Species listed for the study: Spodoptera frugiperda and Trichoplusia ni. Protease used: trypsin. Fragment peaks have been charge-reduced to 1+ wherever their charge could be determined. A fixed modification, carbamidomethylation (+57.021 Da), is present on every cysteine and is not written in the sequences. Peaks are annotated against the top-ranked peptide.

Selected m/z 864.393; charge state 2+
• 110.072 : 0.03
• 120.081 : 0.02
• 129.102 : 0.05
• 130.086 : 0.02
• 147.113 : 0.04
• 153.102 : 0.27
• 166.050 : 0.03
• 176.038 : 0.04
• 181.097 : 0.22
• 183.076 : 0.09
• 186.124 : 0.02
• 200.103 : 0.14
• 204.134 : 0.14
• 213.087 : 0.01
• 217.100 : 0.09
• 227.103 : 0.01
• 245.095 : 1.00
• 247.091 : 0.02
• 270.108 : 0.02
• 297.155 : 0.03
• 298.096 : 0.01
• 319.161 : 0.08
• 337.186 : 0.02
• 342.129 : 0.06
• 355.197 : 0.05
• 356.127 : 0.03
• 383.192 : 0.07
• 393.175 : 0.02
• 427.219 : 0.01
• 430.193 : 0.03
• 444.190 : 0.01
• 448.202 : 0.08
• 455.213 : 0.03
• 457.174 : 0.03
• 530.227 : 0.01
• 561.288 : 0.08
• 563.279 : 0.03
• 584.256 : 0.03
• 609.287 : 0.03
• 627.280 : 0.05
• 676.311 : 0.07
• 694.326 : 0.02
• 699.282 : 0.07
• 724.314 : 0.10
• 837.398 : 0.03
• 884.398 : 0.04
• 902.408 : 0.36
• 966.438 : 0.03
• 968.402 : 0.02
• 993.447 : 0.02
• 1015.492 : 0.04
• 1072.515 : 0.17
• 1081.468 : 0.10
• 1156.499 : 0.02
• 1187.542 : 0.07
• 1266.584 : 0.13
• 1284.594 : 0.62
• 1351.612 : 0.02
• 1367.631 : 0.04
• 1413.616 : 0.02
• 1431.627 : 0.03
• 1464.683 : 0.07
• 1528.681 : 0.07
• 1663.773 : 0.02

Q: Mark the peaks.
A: 147.113 is y1 +K | 204.134 is y2 +G | 319.161 is y3 +D | 448.202 is y4 +E | 561.288 is y5 +I | 676.311 is y6 +D | 902.408 is y8 +PE | 1015.492 is y9 +L | 1072.515 is y10 +G | 1187.542 is y11 +D | 1284.594 is y12 +P | 1431.627 is y13 +M[Oxidation] | 1528.681 is y14 +P | 200.103 is b2 +AQ | 297.155 is b3 +P | 444.190 is b4 +M[Oxidation] | 129.102 is y1-18 | 130.086 is y1-17 | 186.124 is y2-18 | 430.193 is y4-18 | 884.398 is y8-18 | 1266.584 is y12-18 | 1367.631 is y13-64 | 1413.616 is y13-18 | 1464.683 is y14-64 | 183.076 is b2-17 | 213.087 is int(PD) | 217.100 is int(PM[Oxidation]-28) | 227.103 is int(PE) | 245.095 is int(PM[Oxidation]) | 270.108 is int(PDG) | 342.129 is int(PED) | 383.192 is int(PDGL) | 455.213 is int(LPED) | 457.174 is int(PM[Oxidation]PD) | 584.256 is int(PEDIE) | 609.287 is int(PDGLPE) | 627.280 is int(PM[Oxidation]PDGL) | 699.282 is int(PEDIED)

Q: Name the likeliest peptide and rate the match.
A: AQPM[Oxidation]PDGLPEDIEDGK
Reliability: 99%
Could also be: nothing close

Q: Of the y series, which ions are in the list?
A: y1, y2, y3, y4, y5, y6, y8, y9, y10, y11, y12, y13 and y14.

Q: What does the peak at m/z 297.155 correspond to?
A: That's b3 at m/z 297.155, in other words the first 3 residues (AQP), charge 1+.

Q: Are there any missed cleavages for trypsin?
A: None present.

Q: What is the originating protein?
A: Translation elongation factor 2 (LOC118265757, A0A9R0CZA2, Spodoptera frugiperda), residues 592 to 607.